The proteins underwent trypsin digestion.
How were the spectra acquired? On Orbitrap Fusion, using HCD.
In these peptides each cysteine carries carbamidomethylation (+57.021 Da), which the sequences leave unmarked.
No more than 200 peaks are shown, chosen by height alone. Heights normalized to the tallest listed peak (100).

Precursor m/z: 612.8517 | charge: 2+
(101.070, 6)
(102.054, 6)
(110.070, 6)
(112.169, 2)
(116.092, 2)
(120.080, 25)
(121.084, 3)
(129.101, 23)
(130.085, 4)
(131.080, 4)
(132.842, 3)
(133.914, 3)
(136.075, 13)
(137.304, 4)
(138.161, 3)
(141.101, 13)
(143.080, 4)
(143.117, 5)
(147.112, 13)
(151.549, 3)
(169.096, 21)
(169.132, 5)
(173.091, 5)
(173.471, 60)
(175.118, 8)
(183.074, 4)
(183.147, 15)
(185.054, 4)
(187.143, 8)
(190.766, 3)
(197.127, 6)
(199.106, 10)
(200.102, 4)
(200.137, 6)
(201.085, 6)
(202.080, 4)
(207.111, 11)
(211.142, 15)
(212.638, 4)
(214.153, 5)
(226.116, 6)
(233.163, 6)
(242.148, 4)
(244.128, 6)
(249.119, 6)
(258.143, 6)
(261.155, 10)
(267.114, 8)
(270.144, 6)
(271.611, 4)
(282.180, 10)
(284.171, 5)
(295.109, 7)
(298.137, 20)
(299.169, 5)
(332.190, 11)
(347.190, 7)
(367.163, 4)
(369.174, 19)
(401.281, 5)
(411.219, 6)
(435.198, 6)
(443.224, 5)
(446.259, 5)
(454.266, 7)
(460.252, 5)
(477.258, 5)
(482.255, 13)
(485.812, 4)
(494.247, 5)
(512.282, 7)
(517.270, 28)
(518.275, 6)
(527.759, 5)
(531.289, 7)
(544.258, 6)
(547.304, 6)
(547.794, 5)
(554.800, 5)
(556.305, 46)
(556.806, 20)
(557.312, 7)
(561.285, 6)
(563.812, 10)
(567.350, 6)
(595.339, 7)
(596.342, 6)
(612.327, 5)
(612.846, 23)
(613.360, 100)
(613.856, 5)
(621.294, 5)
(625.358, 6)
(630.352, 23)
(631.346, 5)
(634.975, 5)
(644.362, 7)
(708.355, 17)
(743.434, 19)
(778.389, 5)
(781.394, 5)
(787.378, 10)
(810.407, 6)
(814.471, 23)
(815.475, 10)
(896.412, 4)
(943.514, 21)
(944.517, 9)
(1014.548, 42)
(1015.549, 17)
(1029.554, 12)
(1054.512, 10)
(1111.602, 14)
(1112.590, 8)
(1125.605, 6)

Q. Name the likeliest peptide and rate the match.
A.
1. LPAEALLGQANK | 99%

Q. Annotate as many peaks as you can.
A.
101.070 → immonium Q
102.054 → immonium E
129.101 → y(1)-H2O
130.085 → y(1)-NH3
147.112 → y(1)
183.147 → a(2)
211.142 → b(2)
244.128 → y(2)-NH3
261.155 → y(2)
282.180 → b(3)
298.137 → PAE internal
299.169 → LGQ internal
332.190 → y(3)
369.174 → PAEA internal
411.219 → b(4)
443.224 → y(4)-NH3
454.266 → a(5)
460.252 → y(4)
482.255 → b(5)
517.270 → y(5)
518.275 → y(5) M+1
547.304 → y(11)-H2O 2+
547.794 → y(11)-NH3 2+
556.305 → y(11) 2+
556.806 → y(11) 2+ M+1
557.312 → y(11) 2+ M+2
567.350 → a(6)
595.339 → b(6)
612.846 → precursor 2+
630.352 → y(6)
743.434 → y(7)
814.471 → y(8)
815.475 → y(8) M+1
943.514 → y(9)
944.517 → y(9) M+1
1014.548 → y(10)
1015.549 → y(10) M+1
1111.602 → y(11)

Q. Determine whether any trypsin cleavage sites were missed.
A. There are none.